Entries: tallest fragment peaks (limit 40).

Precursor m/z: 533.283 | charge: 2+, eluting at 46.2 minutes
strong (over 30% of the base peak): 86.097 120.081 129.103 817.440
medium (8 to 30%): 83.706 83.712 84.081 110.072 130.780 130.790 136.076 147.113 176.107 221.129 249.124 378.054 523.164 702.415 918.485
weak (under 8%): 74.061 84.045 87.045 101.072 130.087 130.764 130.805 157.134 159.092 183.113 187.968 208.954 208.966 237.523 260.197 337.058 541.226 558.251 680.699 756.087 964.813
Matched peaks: 147.113 is y1 +K | 260.197 is y2 +I | 702.415 is y6 | 817.440 is y7 +D | 918.485 is y8 +T | 249.124 is b2 +FT | 129.103 is y1-18 | 130.087 is y1-17 | 221.129 is a2 | 74.061 is imm T | 84.045 is imm Q-17 | 84.081 is imm K-17 | 86.097 is imm L/I | 101.072 is imm Q | 120.081 is imm F
Best match: FTDQSNLIK, 99%
Theoretical neutral mass: 1064.5502 Da
Matched intensity: 59%
Cleavages seen: 5 of 8
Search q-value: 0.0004
Residues whose order the peaks leave open: Q4-L7

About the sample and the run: The sample comes from Homo sapiens. The sample: material: leukemic blasts; clinical group: acute myeloid leukemia; extract: MHC class I peptides. These peptides were analyzed without prior protease digestion. Recorded on Q Exactive HF.